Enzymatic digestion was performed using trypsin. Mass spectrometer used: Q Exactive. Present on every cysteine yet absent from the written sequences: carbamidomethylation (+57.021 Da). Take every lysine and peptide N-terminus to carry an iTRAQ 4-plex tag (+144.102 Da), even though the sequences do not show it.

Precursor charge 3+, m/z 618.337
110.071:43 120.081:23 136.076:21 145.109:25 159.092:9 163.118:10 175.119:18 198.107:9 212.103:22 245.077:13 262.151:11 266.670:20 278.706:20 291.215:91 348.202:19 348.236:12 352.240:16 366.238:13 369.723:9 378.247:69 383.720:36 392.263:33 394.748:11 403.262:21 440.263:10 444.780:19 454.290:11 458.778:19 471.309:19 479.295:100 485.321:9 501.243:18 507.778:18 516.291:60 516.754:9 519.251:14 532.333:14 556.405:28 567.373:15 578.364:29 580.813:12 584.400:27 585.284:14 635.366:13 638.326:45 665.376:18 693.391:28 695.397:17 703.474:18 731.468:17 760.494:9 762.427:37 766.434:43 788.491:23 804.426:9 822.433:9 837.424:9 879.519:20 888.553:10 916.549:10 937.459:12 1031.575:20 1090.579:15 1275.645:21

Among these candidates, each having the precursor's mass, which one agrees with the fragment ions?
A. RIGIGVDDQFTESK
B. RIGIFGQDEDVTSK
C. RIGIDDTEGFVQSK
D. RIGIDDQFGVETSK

Pick B, RIGIFGQDEDVTSK. Matched b and y fragment ions: 4 for A, 19 for B, 4 for C and 5 for D.

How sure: 99%
Identified fragments: 479.295: y3+, 291.215: y1+, 378.247: y2+, 516.291: b8++, 638.326: b10++, 578.364: y4+, 693.391: y5+, 556.405: a4+, 584.400: b4+, 145.109: whole tag, 788.491: b6+, 120.081: imm F, 1275.645: b10+, 1031.575: b8+, 458.778: b7++, 507.778: b8-NH3++, 703.474: a5+, 731.468: b5+, 567.373: b4-NH3+, 366.238: b5++, 245.077: internal DE, 937.459: y7+, 580.813: b9++, 394.748: b6++, 454.290: b3-NH3+, 916.549: b7+, 888.553: a7+, 822.433: y6+, 760.494: a6+, 804.426: y6-H2O+